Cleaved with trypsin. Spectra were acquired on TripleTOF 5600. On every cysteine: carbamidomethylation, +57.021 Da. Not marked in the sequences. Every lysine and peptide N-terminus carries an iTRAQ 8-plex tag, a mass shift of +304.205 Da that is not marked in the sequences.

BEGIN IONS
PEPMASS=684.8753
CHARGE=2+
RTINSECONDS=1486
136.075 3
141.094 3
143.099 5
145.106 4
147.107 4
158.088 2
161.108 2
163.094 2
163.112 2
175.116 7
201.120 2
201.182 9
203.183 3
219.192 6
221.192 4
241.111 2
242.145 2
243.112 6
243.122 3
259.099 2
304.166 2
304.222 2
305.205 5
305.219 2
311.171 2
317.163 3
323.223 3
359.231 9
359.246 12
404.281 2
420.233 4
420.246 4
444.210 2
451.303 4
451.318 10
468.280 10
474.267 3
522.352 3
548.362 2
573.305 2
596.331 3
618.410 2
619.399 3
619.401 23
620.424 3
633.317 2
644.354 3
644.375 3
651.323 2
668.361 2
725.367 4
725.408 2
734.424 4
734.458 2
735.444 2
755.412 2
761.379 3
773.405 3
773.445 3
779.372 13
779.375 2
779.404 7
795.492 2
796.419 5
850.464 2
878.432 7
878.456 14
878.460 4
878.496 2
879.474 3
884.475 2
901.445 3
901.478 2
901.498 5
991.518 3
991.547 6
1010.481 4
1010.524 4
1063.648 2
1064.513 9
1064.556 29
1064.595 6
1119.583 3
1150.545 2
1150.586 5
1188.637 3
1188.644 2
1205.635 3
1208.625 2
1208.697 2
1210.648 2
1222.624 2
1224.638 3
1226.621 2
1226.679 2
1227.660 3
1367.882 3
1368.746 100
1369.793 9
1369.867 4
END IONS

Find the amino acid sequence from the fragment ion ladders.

Precursor m/z 684.8753, charge 2+, neutral mass 1367.736 Da.

We read the y series from the C-terminus, starting from water plus a proton (19.018):
y1 175.116: +156.098 = R
y3 359.246: +184.130 = a mass that would fit A + L/I
y4 474.267: +115.021 = D
y6 644.375: +170.108 = a mass that would fit A + V, or G + L/I
y7 773.405: +129.030 = E
y8 901.478: +128.073 = Q
What remains between the final y ion and the whole peptide (MH+)? 467.27 = Y with the terminal +304.21

b ions: N-terminus first, starting mass one proton (1.007):
b1 468.280: +467.273 = Y with the terminal +304.21
b2 596.331: +128.051 = Q
b3 725.367: +129.036 = E
b4 796.419: +71.052 = A
b6 1010.524: +214.105 = a mass that would fit D + V
How far from the last b ion to MH+ minus water? 340.21 = a gap, not read here

b 796.419 plus y 474.267 differs from the neutral mass plus two protons by 99.06 = V

So far the sequence reads YQEAVD(184.130 Da)R, with masses in place of the unread parts.

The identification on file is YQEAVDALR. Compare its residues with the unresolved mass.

AL weighs 184.121, for the gap of 184.130.
Peptide mass: 1367.735 Da (calculated).

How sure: almost certain
Fragment assignments: 136.075 [Imm-Y] | 175.116 [y1] | 359.246 [y3] | 468.280 [b1] | 474.267 [y4] | 596.331 [b2] | 644.375 [y6] | 725.367 [b3] | 755.412 [y7-H2O] | 773.405 [y7] | 779.375 [b4-NH3] | 796.419 [b4] | 878.456 [b5-NH3] | 901.478 [y8] | 1010.524 [b6] | 1064.513 [b7-NH3] | 1368.746 [p]